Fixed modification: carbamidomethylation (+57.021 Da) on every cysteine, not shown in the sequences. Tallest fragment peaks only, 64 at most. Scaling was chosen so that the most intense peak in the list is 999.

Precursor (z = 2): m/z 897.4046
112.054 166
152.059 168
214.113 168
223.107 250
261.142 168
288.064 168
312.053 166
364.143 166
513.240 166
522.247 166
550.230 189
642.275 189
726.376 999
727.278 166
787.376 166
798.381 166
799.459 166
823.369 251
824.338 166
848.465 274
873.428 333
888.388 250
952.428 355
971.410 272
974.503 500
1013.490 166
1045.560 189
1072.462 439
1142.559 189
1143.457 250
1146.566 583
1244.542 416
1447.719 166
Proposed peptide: GISYETATFPWAAS[Phospho]GR (90%)
Formula: C78H113N20O27P; Precursor mass error: +7.0 ppm; Explained intensity: 55%; From protein: Dihydrolipoyl dehydrogenase (lpdA, P0A9P2); Location: 371-386; Taxon: Escherichia coli; Observed mass: 1792.795 Da
Peak identities: 726.376 (y(7)-H3PO4) | 727.278 (y(6)) | 823.369 (b(8)) | 824.338 (y(7)) | 873.428 (y(8)-H3PO4) | 888.388 (precursor-H2O²⁺) | 952.428 (b(9)-H2O) | 971.410 (y(8)) | 974.503 (y(9)-H3PO4) | 1072.462 (y(9)) | 1146.566 (y(11)-H3PO4) | 1244.542 (y(11))

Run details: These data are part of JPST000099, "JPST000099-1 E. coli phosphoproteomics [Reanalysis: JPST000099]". The sample was prepared from Escherichia coli. The sample: extract: phosphopeptide enrichment. The protein sample was treated with trypsin for digestion. Tandem mass spectra were obtained on TripleTOF 5600.